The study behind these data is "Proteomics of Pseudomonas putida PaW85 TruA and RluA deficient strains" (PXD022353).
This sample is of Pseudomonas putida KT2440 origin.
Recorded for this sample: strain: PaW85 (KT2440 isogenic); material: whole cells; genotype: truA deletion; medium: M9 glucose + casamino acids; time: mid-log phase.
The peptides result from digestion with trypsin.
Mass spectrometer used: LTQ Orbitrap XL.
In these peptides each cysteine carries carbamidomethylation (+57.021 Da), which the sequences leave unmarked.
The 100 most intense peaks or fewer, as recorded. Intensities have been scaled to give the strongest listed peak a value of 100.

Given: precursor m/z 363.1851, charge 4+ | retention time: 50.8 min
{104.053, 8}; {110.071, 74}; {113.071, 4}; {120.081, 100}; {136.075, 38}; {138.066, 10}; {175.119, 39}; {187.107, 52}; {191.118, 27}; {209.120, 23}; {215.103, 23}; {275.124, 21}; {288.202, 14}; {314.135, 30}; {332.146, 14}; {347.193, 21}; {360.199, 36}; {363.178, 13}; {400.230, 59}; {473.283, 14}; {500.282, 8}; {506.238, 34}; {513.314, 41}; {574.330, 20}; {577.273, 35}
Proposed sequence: HHGLMYHTIGQR (secure)
Error: +1.2 ppm
Intensity explained: 43%
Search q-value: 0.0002
Species: Pseudomonas putida
Peaks accounted for: {"104.053": "immonium M", "110.071": "immonium H", "136.075": "immonium Y", "138.066": "b2^2+", "175.119": "y1", "275.124": "b2", "314.135": "b3-H2O", "332.146": "b3", "347.193": "y6-H2O^2+", "360.199": "y3", "473.283": "y4", "574.330": "y5"}